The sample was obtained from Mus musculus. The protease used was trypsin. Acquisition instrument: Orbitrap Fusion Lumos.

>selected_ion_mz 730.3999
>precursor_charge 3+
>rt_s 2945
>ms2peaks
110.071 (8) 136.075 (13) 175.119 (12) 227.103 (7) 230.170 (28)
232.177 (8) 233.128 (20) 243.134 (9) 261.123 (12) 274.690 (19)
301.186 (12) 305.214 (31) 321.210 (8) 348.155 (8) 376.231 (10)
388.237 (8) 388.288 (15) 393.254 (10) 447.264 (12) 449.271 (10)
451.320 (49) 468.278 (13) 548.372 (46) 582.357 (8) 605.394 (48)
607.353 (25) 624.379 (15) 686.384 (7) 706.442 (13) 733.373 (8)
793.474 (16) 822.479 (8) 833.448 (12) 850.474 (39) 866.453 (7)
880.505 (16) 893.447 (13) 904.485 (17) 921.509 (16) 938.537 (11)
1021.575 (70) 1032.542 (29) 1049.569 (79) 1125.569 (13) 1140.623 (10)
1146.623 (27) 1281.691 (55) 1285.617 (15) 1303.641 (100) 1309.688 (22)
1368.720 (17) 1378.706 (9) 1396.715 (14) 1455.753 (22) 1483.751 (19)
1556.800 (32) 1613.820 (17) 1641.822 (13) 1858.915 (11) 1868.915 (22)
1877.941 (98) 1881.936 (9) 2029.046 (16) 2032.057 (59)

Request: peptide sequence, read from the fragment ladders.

Precursor record: m/z 730.3999 | charge 3+ | neutral mass 2188.178 Da.

y-ion ladder, read starting at the C-terminus, from H2O plus a proton (19.018):
y1 451.320: +432.302 = K(+304.21)
y2 548.372: +97.052 = P
y3 605.394: +57.022 = G
y4 706.442: +101.048 = T
y5 793.474: +87.032 = S
y6 880.505: +87.031 = S
y8 1140.623: +260.118 = a gap, perhaps L/I + M(+15.99), or P + Y
From the end of the y ladder to the whole peptide (MH+): 1048.56 = residues not identified by this step

Beginning at a proton (1.007), read the b ions from the N-terminus:
b1 468.278: +467.271 = Y with the terminal +304.21
b2 624.379: +156.101 = R
b4 850.474: +226.095 = a gap, perhaps E + P
b5 921.509: +71.035 = A
b6 1049.569: +128.060 = Q
b7 1146.623: +97.054 = P
b8 1309.688: +163.065 = Y
b9 1396.715: +87.027 = S
b10 1483.751: +87.036 = S
b12 1641.822: +158.071 = a gap, perhaps A + S, or G + T
Spacing between the final b ion and MH+ minus water: 529.35 = a gap, perhaps K(+304.21) + P

Combined: [TMTpro]-YR[226.095]AQPYSSTGPK[TMTpro]. These steps give only the mass of each gap.

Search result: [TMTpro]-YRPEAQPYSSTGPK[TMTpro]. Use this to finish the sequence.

PE weighs 226.095, for the gap of 226.095.
The whole peptide comes to 2188.177 Da, against 2188.178 measured.

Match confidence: firm, 99%
Ion assignments:
| m/z | ion |
|---|---|
| 136.075 | immonium Y |
| 227.103 | internal PE |
| 233.128 | internal PY-CO |
| 261.123 | internal PY |
| 274.690 | y2^2+ |
| 305.214 | tag ion |
| 348.155 | internal PYS |
| 388.237 | y5-H2O^2+ |
| 451.320 | y1 |
| 468.278 | b1 |
| 548.372 | y2 |
| 605.394 | y3 |
| 607.353 | b2-NH3 |
| 624.379 | b2 |
| 706.442 | y4 |
| 733.373 | b10-H2O^2+ |
| 793.474 | y5 |
| 822.479 | a4 |
| 833.448 | b4-NH3 |
| 850.474 | b4 |
| 880.505 | y6 |
| 904.485 | b5-NH3 |
| 921.509 | b5 |
| 1021.575 | a6 |
| 1032.542 | b6-NH3 |
| 1049.569 | b6 |
| 1140.623 | y8 |
| 1146.623 | b7 |
| 1281.691 | a8 |
| 1309.688 | b8 |
| 1368.720 | a9 |
| 1378.706 | b9-H2O |
| 1396.715 | b9 |
| 1455.753 | a10 |
| 1483.751 | b10 |
| 1613.820 | a12 |
| 1641.822 | b12 |